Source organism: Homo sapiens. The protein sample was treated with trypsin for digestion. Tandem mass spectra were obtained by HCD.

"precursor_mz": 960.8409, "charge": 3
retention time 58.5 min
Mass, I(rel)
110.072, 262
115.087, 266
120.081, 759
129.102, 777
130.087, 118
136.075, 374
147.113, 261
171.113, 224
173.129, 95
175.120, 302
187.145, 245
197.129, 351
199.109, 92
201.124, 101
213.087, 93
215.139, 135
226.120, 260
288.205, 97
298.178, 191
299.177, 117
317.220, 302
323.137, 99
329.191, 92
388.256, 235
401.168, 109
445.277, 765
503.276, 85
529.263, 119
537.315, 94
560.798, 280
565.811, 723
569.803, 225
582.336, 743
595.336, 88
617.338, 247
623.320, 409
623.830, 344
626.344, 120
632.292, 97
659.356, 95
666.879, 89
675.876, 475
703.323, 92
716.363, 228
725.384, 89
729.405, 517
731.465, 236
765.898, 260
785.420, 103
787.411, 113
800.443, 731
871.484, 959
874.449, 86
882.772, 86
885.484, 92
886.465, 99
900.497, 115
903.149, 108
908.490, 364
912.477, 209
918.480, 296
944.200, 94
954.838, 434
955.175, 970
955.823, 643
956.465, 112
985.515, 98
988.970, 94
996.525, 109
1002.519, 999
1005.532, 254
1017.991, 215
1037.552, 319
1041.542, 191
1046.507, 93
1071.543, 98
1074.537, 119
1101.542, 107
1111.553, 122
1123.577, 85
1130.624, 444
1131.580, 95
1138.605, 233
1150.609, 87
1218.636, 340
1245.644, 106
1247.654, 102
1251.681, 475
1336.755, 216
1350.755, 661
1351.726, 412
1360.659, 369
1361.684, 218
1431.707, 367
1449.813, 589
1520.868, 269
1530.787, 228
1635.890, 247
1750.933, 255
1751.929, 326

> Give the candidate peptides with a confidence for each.
FASLSRFVETLVVADDKMAAFHGAGLK [almost certain, 99%]

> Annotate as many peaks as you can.
110.072: imm(H) | 120.081: imm(F) | 129.102: y1-H2O | 130.087: y1-NH3 | 147.113: y1 | 171.113: int(VA) | 173.129: int(SL-CO) | 187.145: int(TL-CO) | 197.129: int(TL-H2O) | 201.124: int(SL) | 215.139: int(TL) | 317.220: y3 | 388.256: y4 | 401.168: int(VADD) | 445.277: y5 | 560.798: b10-H2O++ | 565.811: y11++ | 569.803: b10++ | 582.336: y6 | 617.338: b11-H2O++ | 623.320: y12++ | 626.344: b11++ | 666.879: b12-H2O++ | 675.876: b12++ | 716.363: y14++ | 729.405: y7 | 765.898: y15++ | 800.443: y8 | 871.484: y9 | 908.490: b8 | 954.838: precursor-H2O+++ | 955.175: precursor-NH3+++ | 985.515: y10-NH3 | 996.525: b18-H2O++ | 1002.519: y10 | 1005.532: b18++ | 1037.552: b9 | 1130.624: y11 | 1138.605: b10 | 1218.636: b22++ | 1245.644: y12 | 1251.681: b11 | 1350.755: b12 | 1360.659: y13 | 1431.707: y14 | 1449.813: b13 | 1520.868: b14 | 1530.787: y15 | 1635.890: b15 | 1750.933: b16 | 1751.929: b16 isotope

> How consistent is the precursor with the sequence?
Referenced to the computed m/z of 960.8407, the error is +0.2 ppm.